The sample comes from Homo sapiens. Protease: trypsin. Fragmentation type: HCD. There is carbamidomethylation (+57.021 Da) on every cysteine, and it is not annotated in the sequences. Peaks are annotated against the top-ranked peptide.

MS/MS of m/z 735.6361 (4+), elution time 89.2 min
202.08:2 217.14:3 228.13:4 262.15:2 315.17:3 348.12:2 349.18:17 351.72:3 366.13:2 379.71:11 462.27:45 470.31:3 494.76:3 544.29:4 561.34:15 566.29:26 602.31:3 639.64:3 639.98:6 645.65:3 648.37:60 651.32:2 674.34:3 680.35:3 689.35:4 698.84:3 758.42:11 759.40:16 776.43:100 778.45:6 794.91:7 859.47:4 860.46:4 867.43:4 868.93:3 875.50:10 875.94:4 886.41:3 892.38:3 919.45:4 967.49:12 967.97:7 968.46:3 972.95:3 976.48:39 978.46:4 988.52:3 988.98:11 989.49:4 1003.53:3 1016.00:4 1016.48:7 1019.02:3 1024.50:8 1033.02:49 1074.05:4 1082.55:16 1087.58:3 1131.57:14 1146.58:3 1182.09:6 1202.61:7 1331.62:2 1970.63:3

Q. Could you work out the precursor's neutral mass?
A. 2938.515 Da, from (m/z − 1.00728) × 4.

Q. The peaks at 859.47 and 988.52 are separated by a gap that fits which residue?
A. Gap of 129.05 observed, consistent with residue mass 129.04 for glutamate (E).

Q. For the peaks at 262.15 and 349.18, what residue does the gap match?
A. The gap comes to 87.03. The residue that fits is serine (S), residue mass 87.03.

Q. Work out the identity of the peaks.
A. y7 at 776.43 | y6 at 648.37 | b17++ at 1033.02 | y4 at 462.27 | b16++ at 976.48 | y3 at 349.18 | b18++ at 1082.55 | y7-NH3 at 759.40 | y5 at 561.34 | y7-H2O++ at 379.71 | y7-H2O at 758.42 | y8 at 875.50 | b17-NH3++ at 1024.50 | b16-NH3++ at 967.97 | b10 at 1202.61 | int NL at 228.13 | b14-NH3++ at 867.43 | b9++ at 544.29 | b7 at 859.47 | y15-H2O++ at 860.46 | b14++ at 875.94 | b15++ at 919.45 | b18-NH3++ at 1074.05 | b4 at 470.31 | b8 at 988.52 | b19++ at 1146.58 | int SNL at 315.17 | b9 at 1087.58 | b8++ at 494.76 | b16+++ at 651.32 | y2 at 262.15 | int SN at 202.08

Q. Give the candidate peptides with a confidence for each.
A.
  KKVNPYEEVDQEKYSNLVQSVLSSR, 99%